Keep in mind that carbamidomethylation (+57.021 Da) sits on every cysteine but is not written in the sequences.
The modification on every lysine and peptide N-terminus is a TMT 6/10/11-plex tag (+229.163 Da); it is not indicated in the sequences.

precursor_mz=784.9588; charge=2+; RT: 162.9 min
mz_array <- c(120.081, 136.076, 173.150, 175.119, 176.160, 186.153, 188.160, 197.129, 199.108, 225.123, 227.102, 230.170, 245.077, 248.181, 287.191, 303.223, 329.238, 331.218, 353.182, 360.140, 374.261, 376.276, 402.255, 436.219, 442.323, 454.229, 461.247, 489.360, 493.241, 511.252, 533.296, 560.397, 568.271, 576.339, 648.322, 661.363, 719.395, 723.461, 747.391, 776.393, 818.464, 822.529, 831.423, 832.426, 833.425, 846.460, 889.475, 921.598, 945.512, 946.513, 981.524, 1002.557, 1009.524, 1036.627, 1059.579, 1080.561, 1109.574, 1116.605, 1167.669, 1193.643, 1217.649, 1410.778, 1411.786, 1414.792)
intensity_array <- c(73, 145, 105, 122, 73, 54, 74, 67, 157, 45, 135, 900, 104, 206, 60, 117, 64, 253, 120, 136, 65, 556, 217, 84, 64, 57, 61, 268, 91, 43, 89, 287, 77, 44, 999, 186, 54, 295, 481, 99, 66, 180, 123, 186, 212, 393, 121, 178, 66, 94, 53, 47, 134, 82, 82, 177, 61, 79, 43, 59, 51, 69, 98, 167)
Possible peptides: {"TAMDVVYALK": "99%"}
PTMs: only the fixed ones
Molecular formula: C66[13C]8H123N13[15N]2O19S
Precursor mass error: -1.2 ppm
Explained intensity: 61%
Bonds covered: 9 of 9
Source protein: Histone H4 (H4C1, P62805)
Position in protein: 83-92
Cleavage: one end was not made by the enzyme
Order not shown by the fragments: none
Annotation:
  376.276 y1
  489.360 y2
  560.397 y3
  723.461 y4
  822.529 y5
  921.598 y6
  1036.627 y7
  1167.669 y8
  331.218 b1
  402.255 b2
  533.296 b3
  648.322 b4
  747.391 b5
  846.460 b6
  1009.524 b7
  1080.561 b8
  1193.643 b9
  303.223 a1
  374.261 a2
  719.395 a5
  818.464 a6
  981.524 a7
  136.076 Y immonium
  230.170 tag ion

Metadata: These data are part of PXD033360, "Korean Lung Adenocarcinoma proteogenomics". The analysed material came from Homo sapiens. Digestion: trypsin. Which instrument and fragmentation? Q Exactive and HCD.